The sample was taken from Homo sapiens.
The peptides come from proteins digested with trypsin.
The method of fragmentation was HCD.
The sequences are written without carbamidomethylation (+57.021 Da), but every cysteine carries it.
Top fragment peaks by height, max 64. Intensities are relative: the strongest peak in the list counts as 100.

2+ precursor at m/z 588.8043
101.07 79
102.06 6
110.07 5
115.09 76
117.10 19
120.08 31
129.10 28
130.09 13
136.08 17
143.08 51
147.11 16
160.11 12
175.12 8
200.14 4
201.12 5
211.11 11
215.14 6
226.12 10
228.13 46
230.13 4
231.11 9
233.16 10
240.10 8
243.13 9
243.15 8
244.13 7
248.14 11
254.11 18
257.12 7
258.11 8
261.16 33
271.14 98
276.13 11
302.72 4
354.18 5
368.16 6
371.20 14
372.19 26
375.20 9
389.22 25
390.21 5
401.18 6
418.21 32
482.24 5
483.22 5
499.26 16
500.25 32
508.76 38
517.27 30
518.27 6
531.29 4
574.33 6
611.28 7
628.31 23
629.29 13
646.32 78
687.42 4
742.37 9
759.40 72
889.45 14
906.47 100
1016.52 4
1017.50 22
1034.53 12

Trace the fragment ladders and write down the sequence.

The precursor is at m/z 588.8043, its charge is 2+, and its neutral mass is 1175.594 Da.

y ladder as read from the C-terminus, with water plus a proton (19.018) as the base:
y1 147.11: +128.09 = K
y2 261.16: +114.05 = N
y3 389.22: +128.06 = Q
y4 517.27: +128.05 = Q
y5 646.32: +129.05 = E
y6 759.40: +113.08 = L/I
y7 906.47: +147.07 = F
y8 1034.53: +128.06 = Q
Delta mass, final y ion to intact peptide (MH+): 142.07 = tentatively A + A

Stepping through the b ions from the N-terminus, beginning from a proton (1.007):
b ion 143.08: +142.07 = tentatively A + A
b ion 271.14: +128.06 = Q
b ion 418.21: +147.07 = F
b ion 531.29: +113.08 = L/I

From these steps alone: (142.07 Da)QFLEQQNK. Leu and Ile weigh the same, so both are written L.

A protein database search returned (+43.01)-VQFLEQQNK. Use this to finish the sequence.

(+43.01)-V accounts for the 142.07 gap (calc. 142.074).
Total: 1175.593 Da calculated, 1175.594 Da from the precursor.

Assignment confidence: 0.99
Fragment ions: y(1) 147.11; y(2) 261.16; y(3) 389.22; y(4) 517.27; y(5) 646.32; y(6) 759.40; y(7) 906.47; y(8) 1034.53; b(1) 143.08; b(2) 271.14; b(3) 418.21; b(4) 531.29; y(1)-H2O 129.10; y(1)-NH3 130.09; y(2)-NH3 244.13; y(3)-H2O 371.20; y(3)-NH3 372.19; y(4)-H2O 499.26; y(4)-NH3 500.25; y(5)-H2O 628.31; y(5)-NH3 629.29; y(6)-NH3 742.37; y(7)-NH3 889.45; y(8)-H2O 1016.52; y(8)-NH3 1017.50; y(8)-H2O++ 508.76; b(2)-NH3 254.11; b(3)-NH3 401.18; a(1) 115.09; a(2) 243.15; a(3) 390.21; int. LE-CO 215.14; int. EQ-H2O 240.10; int. LE 243.13; int. QF-CO 248.14; int. QQ 257.12; int. EQ 258.11; int. QF 276.13; Q immonium 101.07; E immonium 102.06; F immonium 120.08